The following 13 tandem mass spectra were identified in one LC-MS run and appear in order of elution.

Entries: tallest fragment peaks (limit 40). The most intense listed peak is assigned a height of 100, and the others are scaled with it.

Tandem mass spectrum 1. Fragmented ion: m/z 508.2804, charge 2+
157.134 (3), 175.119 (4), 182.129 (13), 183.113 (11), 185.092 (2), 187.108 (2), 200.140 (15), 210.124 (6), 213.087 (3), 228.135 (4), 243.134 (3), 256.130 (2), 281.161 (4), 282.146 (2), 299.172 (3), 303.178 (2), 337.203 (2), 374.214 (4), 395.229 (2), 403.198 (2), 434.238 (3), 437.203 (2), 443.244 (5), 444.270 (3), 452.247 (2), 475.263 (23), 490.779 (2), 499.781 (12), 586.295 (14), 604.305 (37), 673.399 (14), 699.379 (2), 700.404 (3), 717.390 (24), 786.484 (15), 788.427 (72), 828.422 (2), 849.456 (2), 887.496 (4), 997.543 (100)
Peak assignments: 788.427 is y7; 604.305 is y5; 717.390 is y6; 475.263 is y4; 200.140 is a2; 586.295 is y5-H2O; 210.124 is b2-H2O; 228.135 is b2; 374.214 is y3; 175.119 is y1; 281.161 is b3-H2O; 887.496 is y8; 299.172 is b3; 243.134 is int. LE; 282.146 is b3-NH3; 395.229 is b4-NH3; 699.379 is y6-H2O; 303.178 is y2
Top candidate: QVALETAQR [99%]
Formula: C42H74N14O15; Error: +0.4 ppm; Intensity explained: 52%; Bond coverage: 8 of 8; Protein: Plectin (PLEC, Q15149); Organism: Homo sapiens; Neutral mass: 1014.546 Da

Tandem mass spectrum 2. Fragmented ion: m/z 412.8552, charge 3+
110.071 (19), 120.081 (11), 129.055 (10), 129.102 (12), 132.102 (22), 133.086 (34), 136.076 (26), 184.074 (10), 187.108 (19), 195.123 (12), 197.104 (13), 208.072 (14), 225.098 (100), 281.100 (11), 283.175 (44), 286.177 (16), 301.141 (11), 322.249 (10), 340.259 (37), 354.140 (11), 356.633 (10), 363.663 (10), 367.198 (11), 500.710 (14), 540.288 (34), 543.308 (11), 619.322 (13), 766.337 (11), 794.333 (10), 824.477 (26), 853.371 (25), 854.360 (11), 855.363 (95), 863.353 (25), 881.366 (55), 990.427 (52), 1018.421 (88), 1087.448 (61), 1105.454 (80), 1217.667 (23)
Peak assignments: 225.098 is b2; 855.363 is b7; 1018.421 is b8; 1105.454 is b9; 1087.448 is b9-H2O; 990.427 is a8; 136.076 is immonium Y; 132.102 is y1; 110.071 is immonium H; 500.710 is b8-H2O(2+); 197.104 is a2; 354.140 is b3; 363.663 is b6(2+)
Top candidate: SHEESREYSL [99%]
Formula: C51H77N15O21; Error: +1.6 ppm; Intensity explained: 53%; Bond coverage: 6 of 9; Protein: E3 ubiquitin-protein ligase RNF213 (RNF213, Q63HN8); Organism: Homo sapiens; Neutral mass: 1235.544 Da

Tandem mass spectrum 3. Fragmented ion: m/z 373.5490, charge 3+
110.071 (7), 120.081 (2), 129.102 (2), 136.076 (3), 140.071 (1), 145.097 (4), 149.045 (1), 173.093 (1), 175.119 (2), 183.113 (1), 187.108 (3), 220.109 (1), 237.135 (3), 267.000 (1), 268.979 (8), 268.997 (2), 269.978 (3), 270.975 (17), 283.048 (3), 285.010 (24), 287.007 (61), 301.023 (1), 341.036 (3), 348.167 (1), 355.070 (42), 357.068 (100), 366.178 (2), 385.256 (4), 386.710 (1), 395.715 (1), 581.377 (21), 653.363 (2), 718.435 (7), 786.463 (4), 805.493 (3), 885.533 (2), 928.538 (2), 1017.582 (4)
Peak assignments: 581.377 is y5; 718.435 is y6; 110.071 is immonium H; 145.097 is a2; 385.256 is y3; 1017.582 is y9; 928.538 is y8-H2O; 175.119 is y1; 173.093 is b2
Top candidate: TAEVHPVPLR [90%]
Formula: C50H83N15O14; Error: +0.7 ppm; Intensity explained: 15%; Bond coverage: 6 of 9; Protein: Harmonin (USH1C, Q9Y6N9); Organism: Homo sapiens; Neutral mass: 1117.625 Da

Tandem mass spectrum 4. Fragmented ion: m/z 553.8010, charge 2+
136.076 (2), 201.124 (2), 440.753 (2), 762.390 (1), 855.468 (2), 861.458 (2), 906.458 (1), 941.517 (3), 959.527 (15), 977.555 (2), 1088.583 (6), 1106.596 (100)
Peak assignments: 1106.596 is prec; 959.527 is y8-H2O; 941.517 is b8; 977.555 is y8; 201.124 is a2; 861.458 is y7-NH3; 762.390 is y6-NH3
Top candidate: EVVERATRF [90%]
Formula: C48H79N15O15; Error: -0.5 ppm; Intensity explained: 91%; Bond coverage: 2 of 8; Protein: E3 ubiquitin-protein ligase HERC2 (HERC2, O95714); Organism: Homo sapiens; Neutral mass: 1105.587 Da

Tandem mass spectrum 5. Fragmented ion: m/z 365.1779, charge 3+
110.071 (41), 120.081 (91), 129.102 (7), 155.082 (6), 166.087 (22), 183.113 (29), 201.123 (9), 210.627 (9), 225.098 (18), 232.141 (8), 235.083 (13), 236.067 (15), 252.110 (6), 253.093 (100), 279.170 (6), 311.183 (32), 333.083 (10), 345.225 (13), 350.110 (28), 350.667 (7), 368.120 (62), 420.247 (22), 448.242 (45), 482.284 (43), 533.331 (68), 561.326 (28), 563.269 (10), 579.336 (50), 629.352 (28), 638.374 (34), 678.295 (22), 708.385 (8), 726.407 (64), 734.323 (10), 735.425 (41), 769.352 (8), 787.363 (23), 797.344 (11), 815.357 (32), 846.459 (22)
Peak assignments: 253.093 is b2; 120.081 is immonium F; 726.407 is y6; 368.120 is b3; 448.242 is int. PGRH; 110.071 is immonium H; 815.357 is b7; 311.183 is int. PGR; 561.326 is int. PGRHL; 350.110 is b3-H2O; 629.352 is y5; 787.363 is a7; 166.087 is y1; 678.295 is b6; 225.098 is a2; 235.083 is b2-H2O; 797.344 is b7-H2O; 279.170 is y2; 155.082 is int. PG
Top candidate: DHDPGRHLF [99%]
Formula: C48H68N16O14; Error: +1.6 ppm; Intensity explained: 61%; Bond coverage: 6 of 8; Protein: N-acetyllactosaminide beta-1,3-N-acetylglucosaminyltransferase 3 (B3GNT3, Q9Y2A9); Organism: Homo sapiens; Neutral mass: 1092.512 Da
Probably mixed in: EVEPGVHLGR (3+), giving 232.141 is y2; 345.225 is y3; 482.284 is y4; 638.374 is y6; 735.425 is y7

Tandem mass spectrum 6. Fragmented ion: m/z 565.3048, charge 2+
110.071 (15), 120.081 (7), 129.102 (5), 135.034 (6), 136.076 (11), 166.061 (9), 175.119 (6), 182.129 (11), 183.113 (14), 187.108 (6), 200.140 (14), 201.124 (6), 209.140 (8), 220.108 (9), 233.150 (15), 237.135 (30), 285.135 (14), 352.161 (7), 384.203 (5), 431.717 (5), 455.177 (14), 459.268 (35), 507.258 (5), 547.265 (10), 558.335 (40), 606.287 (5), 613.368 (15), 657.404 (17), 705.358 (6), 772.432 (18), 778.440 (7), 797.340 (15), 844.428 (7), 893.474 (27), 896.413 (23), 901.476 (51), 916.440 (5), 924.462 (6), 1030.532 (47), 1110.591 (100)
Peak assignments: 1030.532 is y9; 237.135 is b2; 893.474 is y8; 110.071 is immonium H; 613.368 is y6-H2O; 209.140 is a2; 120.081 is immonium F; 778.440 is y7; 352.161 is b3; 924.462 is b8-NH3; 507.258 is y9-NH3(2+)
Top candidate: VHDFTKNVGL [90%]
Formula: C51H80N14O15; Error: +2.0 ppm; Intensity explained: 27%; Bond coverage: 3 of 9; Protein: Solute carrier family 12 member 2 (SLC12A2, P55011); Organism: Homo sapiens; Neutral mass: 1128.595 Da

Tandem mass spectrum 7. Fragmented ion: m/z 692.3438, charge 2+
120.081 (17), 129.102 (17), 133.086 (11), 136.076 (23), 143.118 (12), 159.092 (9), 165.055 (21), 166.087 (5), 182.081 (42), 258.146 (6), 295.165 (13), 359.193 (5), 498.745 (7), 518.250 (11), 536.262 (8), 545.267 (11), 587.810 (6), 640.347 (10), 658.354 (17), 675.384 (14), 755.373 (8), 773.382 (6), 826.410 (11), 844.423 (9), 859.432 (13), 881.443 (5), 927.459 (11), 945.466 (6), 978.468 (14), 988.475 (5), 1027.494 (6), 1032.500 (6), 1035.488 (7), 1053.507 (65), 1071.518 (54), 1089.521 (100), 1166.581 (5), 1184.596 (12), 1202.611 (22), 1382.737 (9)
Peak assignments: 1089.521 is b10; 1071.518 is b10-H2O; 182.081 is y1; 136.076 is immonium Y; 1202.611 is b11; 658.354 is b5; 295.165 is y2; 1184.596 is b11-H2O; 545.267 is b4; 826.410 is b7-H2O; 927.459 is b8-H2O; 640.347 is b5-H2O; 844.423 is b7; 159.092 is immonium W; 536.262 is b10-H2O(2+); 755.373 is b6-H2O; 1032.500 is b9; 945.466 is b8; 773.382 is b6; 258.146 is int. SGI; 359.193 is b3
Top candidate: ETKWIDATSGIY [99%]
Formula: C63H94N14O21; Error: +0.9 ppm; Intensity explained: 61%; Bond coverage: 9 of 11; Protein: LIM domain only protein 7 (LMO7, Q8WWI1); Organism: Homo sapiens; Neutral mass: 1382.673 Da

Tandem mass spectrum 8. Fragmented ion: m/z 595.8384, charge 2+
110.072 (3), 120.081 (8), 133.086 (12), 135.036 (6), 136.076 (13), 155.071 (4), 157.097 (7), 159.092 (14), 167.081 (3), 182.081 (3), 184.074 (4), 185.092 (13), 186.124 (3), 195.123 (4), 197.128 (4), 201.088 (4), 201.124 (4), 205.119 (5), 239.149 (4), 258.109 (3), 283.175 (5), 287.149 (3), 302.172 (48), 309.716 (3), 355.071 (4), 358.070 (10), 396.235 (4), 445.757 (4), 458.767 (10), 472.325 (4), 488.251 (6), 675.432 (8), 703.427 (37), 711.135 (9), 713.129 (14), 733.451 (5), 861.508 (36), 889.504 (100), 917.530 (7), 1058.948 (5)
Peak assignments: 889.504 is b8; 302.172 is y3; 703.427 is b7; 861.508 is a8; 159.092 is immonium W; 185.092 is int. PS; 675.432 is a7; 157.097 is int. PS-CO; 488.251 is y4; 205.119 is y2; 396.235 is b4; 167.081 is int. PS-H2O
Top candidate: RPAAPPIWPSV [90%]
Formula: C57H87N15O13; Error: +1.2 ppm; Intensity explained: 64%; Bond coverage: 4 of 10; Protein: ETS translocation variant 3 (ETV3, P41162); Organism: Homo sapiens; Neutral mass: 1189.662 Da

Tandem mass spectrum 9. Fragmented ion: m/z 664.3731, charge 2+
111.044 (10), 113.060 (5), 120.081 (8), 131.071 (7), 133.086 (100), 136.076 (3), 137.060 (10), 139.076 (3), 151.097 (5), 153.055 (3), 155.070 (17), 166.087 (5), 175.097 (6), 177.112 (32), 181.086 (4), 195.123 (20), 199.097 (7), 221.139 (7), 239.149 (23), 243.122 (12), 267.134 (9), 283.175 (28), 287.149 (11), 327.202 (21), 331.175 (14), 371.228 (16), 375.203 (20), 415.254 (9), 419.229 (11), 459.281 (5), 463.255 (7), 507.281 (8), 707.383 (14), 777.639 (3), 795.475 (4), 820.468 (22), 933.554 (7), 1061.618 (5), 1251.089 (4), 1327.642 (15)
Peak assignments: 820.468 is b7; 707.383 is b6; 267.134 is y2; 120.081 is immonium F; 933.554 is b8; 166.087 is y1; 1061.618 is b9
Top candidate: IHQTNLILQTF [90%]
Formula: C61H98N16O17; Error: +1.6 ppm; Intensity explained: 14%; Bond coverage: 5 of 10; Protein: Programmed cell death protein 10 (PDCD10, Q9BUL8); Organism: Homo sapiens; Neutral mass: 1326.732 Da

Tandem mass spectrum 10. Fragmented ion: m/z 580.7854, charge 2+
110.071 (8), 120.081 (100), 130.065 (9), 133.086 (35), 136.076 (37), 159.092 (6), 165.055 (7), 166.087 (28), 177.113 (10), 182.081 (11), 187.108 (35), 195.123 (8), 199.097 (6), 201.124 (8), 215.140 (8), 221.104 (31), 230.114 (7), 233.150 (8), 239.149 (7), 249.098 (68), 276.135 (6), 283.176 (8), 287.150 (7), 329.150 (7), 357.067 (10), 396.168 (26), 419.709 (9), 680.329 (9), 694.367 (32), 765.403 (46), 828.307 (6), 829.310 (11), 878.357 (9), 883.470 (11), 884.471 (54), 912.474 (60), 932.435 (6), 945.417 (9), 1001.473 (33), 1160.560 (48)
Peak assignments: 120.081 is immonium F; 249.098 is b2; 912.474 is y7; 1160.560 is prec; 765.403 is y6; 136.076 is immonium Y; 694.367 is y5; 221.104 is a2; 396.168 is b3; 680.329 is b6; 110.071 is immonium H; 159.092 is immonium W; 276.135 is int. FAG
Top candidate: [Gln->pyro-Glu]-QHFAGRWYL [99%]
Formula: C57H73N15O12; Error: -0.1 ppm; Intensity explained: 56%; Bond coverage: 4 of 8; Protein: Probable phospholipid-transporting ATPase IIA (ATP9A, O75110); Organism: Homo sapiens; Neutral mass: 1159.556 Da

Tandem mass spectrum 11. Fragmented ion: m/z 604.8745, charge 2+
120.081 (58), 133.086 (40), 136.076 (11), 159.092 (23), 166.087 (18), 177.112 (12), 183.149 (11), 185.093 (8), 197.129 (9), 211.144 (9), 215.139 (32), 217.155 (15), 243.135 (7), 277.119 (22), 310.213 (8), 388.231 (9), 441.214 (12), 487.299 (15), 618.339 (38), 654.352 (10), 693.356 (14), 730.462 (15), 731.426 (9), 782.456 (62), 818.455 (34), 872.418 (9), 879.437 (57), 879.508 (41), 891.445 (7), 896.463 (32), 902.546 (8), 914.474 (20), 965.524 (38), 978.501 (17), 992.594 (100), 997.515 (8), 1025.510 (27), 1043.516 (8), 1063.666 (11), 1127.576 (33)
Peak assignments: 992.594 is b9; 782.456 is b7; 120.081 is immonium F; 879.508 is b8; 217.155 is y2; 310.213 is int. PLV
Top candidate: KPFQPALPLVV [90%]
Formula: C60H97N13O13; Error: +1.3 ppm; Intensity explained: 31%; Bond coverage: 3 of 10; Protein: Germinal-center associated nuclear protein (MCM3AP, O60318); Organism: Homo sapiens; Neutral mass: 1207.734 Da

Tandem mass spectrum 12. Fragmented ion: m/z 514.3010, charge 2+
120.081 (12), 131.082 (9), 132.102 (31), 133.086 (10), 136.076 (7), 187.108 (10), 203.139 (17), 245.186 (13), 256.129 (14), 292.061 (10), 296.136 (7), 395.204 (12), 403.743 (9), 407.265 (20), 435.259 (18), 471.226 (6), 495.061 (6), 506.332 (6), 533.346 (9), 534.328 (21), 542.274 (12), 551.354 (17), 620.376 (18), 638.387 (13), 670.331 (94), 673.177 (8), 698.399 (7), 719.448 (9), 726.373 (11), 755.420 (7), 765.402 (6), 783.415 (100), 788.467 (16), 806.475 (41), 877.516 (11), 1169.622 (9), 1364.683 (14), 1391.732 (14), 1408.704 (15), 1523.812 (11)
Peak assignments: 783.415 is b7; 670.331 is b6; 132.102 is y1; 245.186 is y2; 542.274 is b5; 395.204 is b4; 120.081 is immonium F; 755.420 is a7; 296.136 is b3; 765.402 is b7-H2O
Top candidate: SHAVFQIIL [99%]
Formula: C49H78N12O12; Error: +1.2 ppm; Intensity explained: 43%; Bond coverage: 6 of 8; Neutral mass: 1026.587 Da

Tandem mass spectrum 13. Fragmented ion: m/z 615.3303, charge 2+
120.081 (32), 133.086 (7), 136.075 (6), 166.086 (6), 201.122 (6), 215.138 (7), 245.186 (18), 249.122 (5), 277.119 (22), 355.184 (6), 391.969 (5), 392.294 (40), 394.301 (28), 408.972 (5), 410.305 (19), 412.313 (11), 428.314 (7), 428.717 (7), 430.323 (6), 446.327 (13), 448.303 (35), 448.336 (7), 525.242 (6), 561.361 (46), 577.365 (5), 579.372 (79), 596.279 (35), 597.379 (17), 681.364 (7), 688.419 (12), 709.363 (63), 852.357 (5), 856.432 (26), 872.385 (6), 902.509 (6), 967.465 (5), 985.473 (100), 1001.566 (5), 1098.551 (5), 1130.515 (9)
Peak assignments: 985.473 is b9; 709.363 is b7; 596.279 is b6; 120.081 is immonium F; 856.432 is b8; 277.119 is int. FE; 245.186 is y2; 428.717 is b8(2+); 681.364 is a7; 525.242 is b5; 355.184 is b7(2+); 1098.551 is b10; 249.122 is int. FE-CO; 967.465 is b9-H2O
Top candidate: SHATQAIFEIL [99%]
Formula: C56H88N14O17; Error: +0.7 ppm; Intensity explained: 46%; Bond coverage: 6 of 10; Protein: Bifunctional phosphoribosylaminoimidazole carboxylase/phosphoribosylaminoimidazole succinocarboxamide synthetase (PAICS, P22234); Organism: Homo sapiens; Neutral mass: 1228.646 Da

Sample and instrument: The sample derives from Homo sapiens. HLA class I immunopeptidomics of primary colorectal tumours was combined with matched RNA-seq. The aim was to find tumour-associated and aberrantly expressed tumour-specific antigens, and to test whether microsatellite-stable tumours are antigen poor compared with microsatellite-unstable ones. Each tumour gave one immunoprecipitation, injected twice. Conditions of this sample: material: primary tumor tissue (colon); clinical group: colorectal adenocarcinoma; extract: HLA class I peptides (W6/32 immunoprecipitation). Digestion protocol: none (no protease). Run on Orbitrap Ascend.